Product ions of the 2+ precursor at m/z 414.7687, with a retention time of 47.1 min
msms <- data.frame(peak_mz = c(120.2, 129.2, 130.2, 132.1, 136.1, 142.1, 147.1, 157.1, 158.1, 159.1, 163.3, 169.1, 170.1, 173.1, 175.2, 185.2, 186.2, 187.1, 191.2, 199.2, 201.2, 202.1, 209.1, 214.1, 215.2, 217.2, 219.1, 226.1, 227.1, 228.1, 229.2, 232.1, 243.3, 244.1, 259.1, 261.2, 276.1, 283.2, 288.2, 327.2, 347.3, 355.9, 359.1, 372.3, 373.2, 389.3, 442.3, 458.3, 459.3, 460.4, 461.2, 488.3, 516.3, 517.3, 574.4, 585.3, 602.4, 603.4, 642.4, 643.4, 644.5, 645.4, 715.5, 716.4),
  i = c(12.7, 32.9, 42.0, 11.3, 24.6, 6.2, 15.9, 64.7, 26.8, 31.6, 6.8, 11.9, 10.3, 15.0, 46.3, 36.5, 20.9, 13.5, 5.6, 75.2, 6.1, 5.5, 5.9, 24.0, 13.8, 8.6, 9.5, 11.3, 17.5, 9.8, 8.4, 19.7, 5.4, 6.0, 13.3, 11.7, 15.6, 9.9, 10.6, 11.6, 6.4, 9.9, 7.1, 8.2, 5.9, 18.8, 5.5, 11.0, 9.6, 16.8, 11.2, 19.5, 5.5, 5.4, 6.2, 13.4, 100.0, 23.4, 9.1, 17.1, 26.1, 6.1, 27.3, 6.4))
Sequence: LLNVLTR 0.99
Modified residues: none | Precursor error: -0.0 ppm | Bond coverage: 6 of 6 | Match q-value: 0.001 | Source protein: Trk system potassium uptake protein TrkA (MSMEG_2771, A0QW14) | Protein's organism: Mycolicibacterium smegmatis | Residues whose order the peaks leave open: none
Interpreted peaks: 175.2 [y1], 276.1 [y2], 389.3 [y3], 488.3 [y4], 602.4 [y5], 715.5 [y6], 227.1 [b2], 157.1 [y1-H2O], 259.1 [y2-NH3], 372.3 [y3-NH3], 209.1 [b2-H2O], 199.2 [a2], 603.4 [y5 13C], 716.4 [y6 13C]

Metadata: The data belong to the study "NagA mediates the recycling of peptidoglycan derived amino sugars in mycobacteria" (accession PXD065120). This sample is of Mycolicibacterium smegmatis origin. Experimental condition: material: whole cells; medium: Middlebrook 7H9; time: mid-exponential phase (OD600 0.8); genotype: nagA deletion mutant. The protease used was trypsin. Mass spectrometer used: Orbitrap Fusion. Fragment tolerance: 0.5 m/z.